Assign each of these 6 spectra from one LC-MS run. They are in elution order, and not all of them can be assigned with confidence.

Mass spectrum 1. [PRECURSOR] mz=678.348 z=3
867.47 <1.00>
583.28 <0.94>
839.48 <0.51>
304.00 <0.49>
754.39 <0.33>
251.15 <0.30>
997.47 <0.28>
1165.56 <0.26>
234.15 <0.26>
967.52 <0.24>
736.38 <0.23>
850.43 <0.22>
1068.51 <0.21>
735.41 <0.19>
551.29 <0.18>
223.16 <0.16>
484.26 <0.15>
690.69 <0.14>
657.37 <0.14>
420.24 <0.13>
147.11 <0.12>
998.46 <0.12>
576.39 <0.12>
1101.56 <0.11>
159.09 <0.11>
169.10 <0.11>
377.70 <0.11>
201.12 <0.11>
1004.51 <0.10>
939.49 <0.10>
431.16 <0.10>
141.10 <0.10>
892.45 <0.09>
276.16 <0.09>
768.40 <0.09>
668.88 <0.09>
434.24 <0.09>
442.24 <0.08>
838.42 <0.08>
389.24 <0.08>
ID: VEGRPGASLPAM[+15.9949]DFQALEK with an M+1 precursor, probability 99%
PTMs: oxidation on M12; Theoretical neutral mass: 2031.0095 Da; Intensity explained: 67%
What each peak is: 141.10: int PA-CO | 147.11: y1 | 169.10: int PA | 201.12: a2 | 276.16: y2 | 377.70: b8^2 | 389.24: y3 | 431.16: int PAM[+15.9949]D | 434.24: b9^2 | 442.24: b4 | 551.29: y10-CH4SO^2 | 583.28: y10^2 | 735.41: y6 | 736.38: b8-H2O | 754.39: b8 | 839.48: a9 | 850.43: y7 | 867.47: b9 | 997.47: y8 | 1004.51: y9-CH4SO | 1068.51: y9 | 1101.56: y10-CH4SO | 1165.56: y10

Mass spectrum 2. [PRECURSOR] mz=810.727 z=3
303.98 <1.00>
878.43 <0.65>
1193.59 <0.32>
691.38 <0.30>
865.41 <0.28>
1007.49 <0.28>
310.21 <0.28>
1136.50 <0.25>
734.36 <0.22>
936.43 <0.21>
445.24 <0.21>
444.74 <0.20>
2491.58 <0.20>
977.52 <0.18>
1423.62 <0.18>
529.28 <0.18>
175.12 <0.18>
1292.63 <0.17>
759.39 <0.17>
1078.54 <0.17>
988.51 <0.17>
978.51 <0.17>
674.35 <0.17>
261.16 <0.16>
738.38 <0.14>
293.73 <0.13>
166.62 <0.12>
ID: QALLHTQNVSAEEAAMYYFNK with an M+2 precursor, probability 90%
PTMs: none; Theoretical neutral mass: 2427.1529 Da; Intensity explained: 30%
What each peak is: 261.16: y2 | 444.74: b8-H2O^2 | 445.24: b8-NH3^2 | 734.36: y5 | 738.38: b14-NH3^2 | 865.41: y6 | 936.43: y7 | 988.51: b9-NH3 | 1136.50: y9 | 1423.62: y12

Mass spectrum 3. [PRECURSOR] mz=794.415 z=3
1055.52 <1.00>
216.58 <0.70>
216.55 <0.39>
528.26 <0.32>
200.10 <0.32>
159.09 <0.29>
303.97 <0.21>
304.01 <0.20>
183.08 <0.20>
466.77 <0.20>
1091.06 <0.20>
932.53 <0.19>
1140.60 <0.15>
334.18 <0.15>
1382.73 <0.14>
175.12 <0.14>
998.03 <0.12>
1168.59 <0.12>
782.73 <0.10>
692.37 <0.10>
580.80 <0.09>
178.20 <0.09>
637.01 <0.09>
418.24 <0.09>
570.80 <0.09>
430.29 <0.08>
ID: AQWGTNLQVTLIPTHDTEVTR with an M+1 precursor, probability 90%
PTMs: none; Theoretical neutral mass: 2379.2183 Da; Intensity explained: 49%
What each peak is: 159.09: imm(W) | 175.12: y1 | 183.08: b2-NH3 | 200.10: b2 | 528.26: y9^2 | 998.03: y18^2 | 1055.52: y9 | 1091.06: y19^2 | 1168.59: y10 | 1382.73: y12

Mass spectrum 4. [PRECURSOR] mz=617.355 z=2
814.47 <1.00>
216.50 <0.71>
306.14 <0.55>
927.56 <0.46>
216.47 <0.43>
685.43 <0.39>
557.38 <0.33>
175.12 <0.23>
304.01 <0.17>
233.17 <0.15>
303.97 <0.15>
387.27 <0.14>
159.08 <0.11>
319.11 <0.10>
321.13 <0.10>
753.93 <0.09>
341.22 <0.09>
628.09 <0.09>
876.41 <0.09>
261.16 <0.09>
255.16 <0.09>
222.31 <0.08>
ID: TGFLEQGLLVR with an M+1 precursor, probability 98%
PTMs: none; Theoretical neutral mass: 1231.6925 Da; Intensity explained: 61%
What each peak is: 159.08: b2 | 175.12: y1 | 233.17: int FL-CO | 261.16: int FL | 306.14: b3 | 387.27: y3 | 557.38: y5 | 685.43: y6 | 814.47: y7 | 927.56: y8

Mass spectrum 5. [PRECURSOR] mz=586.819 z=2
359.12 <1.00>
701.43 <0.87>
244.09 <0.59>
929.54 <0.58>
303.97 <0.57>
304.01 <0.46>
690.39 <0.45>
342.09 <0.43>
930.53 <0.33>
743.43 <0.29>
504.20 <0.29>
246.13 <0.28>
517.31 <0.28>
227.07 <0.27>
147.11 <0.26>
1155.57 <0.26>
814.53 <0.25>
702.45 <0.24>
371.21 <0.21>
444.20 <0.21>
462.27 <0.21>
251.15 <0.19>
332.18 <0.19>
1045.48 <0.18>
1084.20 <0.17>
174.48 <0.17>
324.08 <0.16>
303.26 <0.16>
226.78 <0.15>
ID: DQDIIAWIAK, probability 99%
PTMs: none; Theoretical neutral mass: 1171.6237 Da; Intensity explained: 46%
What each peak is: 147.11: y1 | 227.07: b2-NH3 | 244.09: b2 | 342.09: b3-NH3 | 359.12: b3 | 371.21: int IAW | 517.31: y4 | 701.43: y6 | 929.54: y8

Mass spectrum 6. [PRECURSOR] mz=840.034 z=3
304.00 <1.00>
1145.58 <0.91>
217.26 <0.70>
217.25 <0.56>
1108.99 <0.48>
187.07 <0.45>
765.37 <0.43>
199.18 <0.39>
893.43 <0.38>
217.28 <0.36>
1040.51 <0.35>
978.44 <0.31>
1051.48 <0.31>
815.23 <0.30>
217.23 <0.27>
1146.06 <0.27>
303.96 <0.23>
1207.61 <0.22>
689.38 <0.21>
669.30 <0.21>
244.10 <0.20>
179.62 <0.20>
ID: GGGEDFEDSHGFLEFQNDEIFK with an M+1 precursor, probability 60%; else something unlisted, probability 40%
What each peak is: 765.37: y6 | 893.43: y7 | 1040.51: y8 | 1051.48: y17^2 | 1108.99: y18^2

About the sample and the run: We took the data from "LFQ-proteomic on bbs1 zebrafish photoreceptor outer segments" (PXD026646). Species sampled: Danio rerio. The digesting enzyme was trypsin. For these measurements the instrument was Q Exactive HF and fragmentation was done by HCD.